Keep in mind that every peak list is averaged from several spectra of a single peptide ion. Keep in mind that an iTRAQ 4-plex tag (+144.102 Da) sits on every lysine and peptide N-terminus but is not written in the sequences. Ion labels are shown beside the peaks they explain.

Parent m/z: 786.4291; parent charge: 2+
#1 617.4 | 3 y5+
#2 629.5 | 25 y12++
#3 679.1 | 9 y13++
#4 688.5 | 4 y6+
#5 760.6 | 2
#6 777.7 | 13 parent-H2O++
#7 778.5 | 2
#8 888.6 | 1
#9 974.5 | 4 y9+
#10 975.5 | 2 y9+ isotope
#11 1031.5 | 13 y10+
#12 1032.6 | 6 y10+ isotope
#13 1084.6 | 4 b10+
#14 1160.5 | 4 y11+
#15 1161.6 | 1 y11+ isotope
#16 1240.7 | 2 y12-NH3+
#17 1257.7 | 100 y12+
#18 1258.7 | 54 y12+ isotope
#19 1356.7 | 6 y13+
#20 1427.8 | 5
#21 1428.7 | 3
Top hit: AVPEGSQAAESLLR
Confidence in the match: 0.99
Next best: -
PTMs: only the fixed ones; Chemical formula: C64[13C]3H114N19[15N]O23; Theoretical neutral mass: 1570.8437 Da; Order not shown by the fragments: S6-A8, S11-R14

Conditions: Sample origin: Arabidopsis thaliana. Precursor fragmentation: CID. Fragment tolerance: 0.5 m/z.